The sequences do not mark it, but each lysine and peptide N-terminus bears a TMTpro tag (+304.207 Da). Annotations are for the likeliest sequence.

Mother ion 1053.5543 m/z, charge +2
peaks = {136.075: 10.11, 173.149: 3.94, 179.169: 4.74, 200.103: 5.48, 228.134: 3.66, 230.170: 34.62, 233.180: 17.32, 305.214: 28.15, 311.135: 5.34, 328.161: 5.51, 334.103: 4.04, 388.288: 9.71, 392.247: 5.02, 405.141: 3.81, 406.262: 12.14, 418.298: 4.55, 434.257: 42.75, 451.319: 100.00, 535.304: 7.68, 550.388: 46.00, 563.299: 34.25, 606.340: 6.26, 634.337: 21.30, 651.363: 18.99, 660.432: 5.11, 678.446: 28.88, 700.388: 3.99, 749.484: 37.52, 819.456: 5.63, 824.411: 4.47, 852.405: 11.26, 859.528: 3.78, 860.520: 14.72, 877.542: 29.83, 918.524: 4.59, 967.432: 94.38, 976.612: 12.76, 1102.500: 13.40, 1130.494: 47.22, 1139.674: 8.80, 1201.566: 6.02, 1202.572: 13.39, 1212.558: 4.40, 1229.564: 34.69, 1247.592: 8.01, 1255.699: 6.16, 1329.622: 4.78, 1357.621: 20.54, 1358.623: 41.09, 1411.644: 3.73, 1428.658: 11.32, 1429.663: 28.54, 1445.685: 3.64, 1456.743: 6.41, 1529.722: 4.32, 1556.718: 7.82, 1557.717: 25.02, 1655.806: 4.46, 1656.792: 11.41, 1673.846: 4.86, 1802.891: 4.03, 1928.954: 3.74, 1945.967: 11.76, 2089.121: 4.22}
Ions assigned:
ion	m/z
Imm-Y	136.075
QA internal	200.103
VQ internal	228.134
whole tag	305.214
QAQ internal	328.161
W(diox)D internal	334.103
AW(diox)D internal	405.141
a1	406.262
b1	434.257
y1	451.319
a2	535.304
y2	550.388
b2	563.299
a3	606.340
b3	634.337
y3-18	660.432
y3	678.446
y4	749.484
a4	824.411
b4	852.405
y5-17	860.520
y5	877.542
b5	967.432
y6	976.612
a6	1102.500
b6	1130.494
y7	1139.674
a7	1201.566
b7	1229.564
a8	1329.622
b8	1357.621
b9-17	1411.644
b9	1428.658
b10	1556.718
ID: EEAW(diox)DYVQAQVK
ID confidence: 0.90
Alternative assignments: none in contention
PTMs: dioxidation on W4
Molecular formula: C82[13C]14H146N18[15N]4O30
Calculated mass: 2105.0926 Da
Bond coverage: 11 of 11
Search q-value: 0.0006
Source protein: CD82 antigen (Cd82, P40237)
Position in protein: 137-148
Protein's organism: Mus musculus
Residues the ladder does not order: none

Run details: The sample under study is from Mus musculus. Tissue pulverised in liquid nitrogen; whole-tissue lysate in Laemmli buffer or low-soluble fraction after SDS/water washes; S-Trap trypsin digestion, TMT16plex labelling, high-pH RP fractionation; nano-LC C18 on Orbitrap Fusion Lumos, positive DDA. The sample: strain: C57BL/6J; genotype: wild type; mixed in run: ages 6, 15, 24 and 30 months. The digesting enzyme was trypsin. Instrument: Orbitrap Fusion Lumos.